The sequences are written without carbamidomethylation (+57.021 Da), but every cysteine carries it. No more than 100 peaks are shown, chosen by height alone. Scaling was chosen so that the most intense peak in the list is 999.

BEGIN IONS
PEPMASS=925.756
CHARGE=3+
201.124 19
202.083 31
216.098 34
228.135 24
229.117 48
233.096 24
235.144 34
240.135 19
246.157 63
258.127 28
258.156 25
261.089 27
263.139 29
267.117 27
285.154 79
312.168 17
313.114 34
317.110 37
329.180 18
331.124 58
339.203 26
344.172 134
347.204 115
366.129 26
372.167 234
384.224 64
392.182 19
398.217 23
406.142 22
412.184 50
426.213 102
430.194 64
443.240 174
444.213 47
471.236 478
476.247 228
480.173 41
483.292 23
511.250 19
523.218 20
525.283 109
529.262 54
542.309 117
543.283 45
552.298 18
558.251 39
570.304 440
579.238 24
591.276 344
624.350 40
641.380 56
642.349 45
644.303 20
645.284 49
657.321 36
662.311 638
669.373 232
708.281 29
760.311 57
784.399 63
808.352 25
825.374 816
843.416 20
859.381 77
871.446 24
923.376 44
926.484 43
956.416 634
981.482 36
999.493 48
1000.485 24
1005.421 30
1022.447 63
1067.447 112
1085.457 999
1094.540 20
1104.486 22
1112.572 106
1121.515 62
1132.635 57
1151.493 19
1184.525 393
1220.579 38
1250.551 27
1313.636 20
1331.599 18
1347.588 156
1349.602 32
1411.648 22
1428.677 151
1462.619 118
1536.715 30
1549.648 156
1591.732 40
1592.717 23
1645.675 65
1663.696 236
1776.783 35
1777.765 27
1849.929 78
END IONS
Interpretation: GGAWVVVDSQINSDYVEMYADETAR [99%]
Chemical formula: C120H179N31O43S
Calculated monoisotopic mass: 2774.2494 Da
Cleavages seen: 19 of 24
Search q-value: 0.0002
Observed mass: 2774.246 Da
Residues the ladder does not order: G1-W4, S9-Q10, A24-R25
Peaks accounted for: 201.124 internal-VE-CO, 202.083 internal-NS, 216.098 internal-SQ, 228.135 internal-IN, 229.117 internal-VE, 233.096 internal-EM-CO, 235.144 internal-YV-CO, 246.157 y2, 261.089 internal-EM, 263.139 internal-YV, 313.114 internal-DSQ-H2O, 317.110 internal-NSD, 329.180 internal-SQI, 331.124 internal-DSQ, 344.172 a4, 347.204 y3, 366.129 internal-SDY, 372.167 b4, 392.182 internal-YVE, 430.194 internal-VDSQ, 443.240 a5, 471.236 b5, 476.247 y4, 480.173 internal-NSDY, 542.309 a6, 552.298 b6-H2O, 570.304 b6, 591.276 y5, 641.380 a7, 644.303 y6-H2O, 645.284 y6-NH3, 662.311 y6, 669.373 b7, 784.399 b8, 808.352 y7-NH3, 825.374 y7, 956.416 y8, 981.482 b10-H2O, 999.493 b10, 1067.447 y9-H2O, 1085.457 y9, 1112.572 b11, 1184.525 y10, 1347.588 y11, 1411.648 b14-NH3, 1428.677 b14, 1462.619 y12, 1549.648 y13, 1591.732 b15, 1645.675 y14-H2O, 1663.696 y14, 1776.783 y15

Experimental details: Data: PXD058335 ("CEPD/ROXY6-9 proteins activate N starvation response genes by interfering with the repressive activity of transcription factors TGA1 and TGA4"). Organism of origin: Arabidopsis thaliana. The sample: strain: Col-0; material: root; treatment: biotin 150 µM, 1 h; extract: streptavidin pull-down of biotinylated proteins. The peptides result from digestion with trypsin. Data acquired on Q Exactive HF. Multiply charged fragments may be listed at their singly charged m/z, since the data were charge-deconvoluted.